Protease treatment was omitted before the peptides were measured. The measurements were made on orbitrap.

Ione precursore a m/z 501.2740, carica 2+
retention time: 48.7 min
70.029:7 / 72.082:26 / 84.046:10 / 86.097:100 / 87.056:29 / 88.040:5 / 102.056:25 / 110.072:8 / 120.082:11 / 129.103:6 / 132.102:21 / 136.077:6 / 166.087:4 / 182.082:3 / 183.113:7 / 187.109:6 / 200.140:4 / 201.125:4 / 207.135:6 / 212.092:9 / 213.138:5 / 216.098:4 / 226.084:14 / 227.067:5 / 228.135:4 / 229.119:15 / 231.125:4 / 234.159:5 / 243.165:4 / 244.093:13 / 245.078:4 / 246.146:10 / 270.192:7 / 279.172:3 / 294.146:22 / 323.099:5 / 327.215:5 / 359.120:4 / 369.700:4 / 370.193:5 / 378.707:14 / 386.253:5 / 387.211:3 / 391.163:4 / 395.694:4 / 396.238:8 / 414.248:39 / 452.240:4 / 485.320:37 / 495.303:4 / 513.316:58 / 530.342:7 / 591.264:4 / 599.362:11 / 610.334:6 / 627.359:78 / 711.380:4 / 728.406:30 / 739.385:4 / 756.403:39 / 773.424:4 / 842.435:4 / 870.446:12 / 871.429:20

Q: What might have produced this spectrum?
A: RLGSVNENL
Confidence in the match: firm, 99%

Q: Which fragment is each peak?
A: 72.082 -> imm. V | 84.046 -> imm. E-H2O | 86.097 -> imm. L/I | 87.056 -> imm. N | 102.056 -> imm. E | 132.102 -> y1 | 187.109 -> SV internal | 216.098 -> NE-CO internal | 226.084 -> NE-H2O internal | 228.135 -> y2-H2O | 229.119 -> y2-NH3 | 244.093 -> NE internal | 246.146 -> y2 | 270.192 -> b2 | 327.215 -> b3 | 369.700 -> b7-H2O++ | 370.193 -> b7-NH3++ | 378.707 -> b7++ | 386.253 -> a4 | 396.238 -> b4-H2O | 414.248 -> b4 | 485.320 -> a5 | 495.303 -> b5-H2O | 513.316 -> b5 | 599.362 -> a6 | 610.334 -> b6-NH3 | 627.359 -> b6 | 728.406 -> a7 | 756.403 -> b7 | 870.446 -> b8

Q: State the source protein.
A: Mitochondrial enolase superfamily member 1 (ENOSF1, Q7L5Y1), residues 331 to 339.

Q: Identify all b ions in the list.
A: b2, b3, b4, b5, b6, b7 and b8.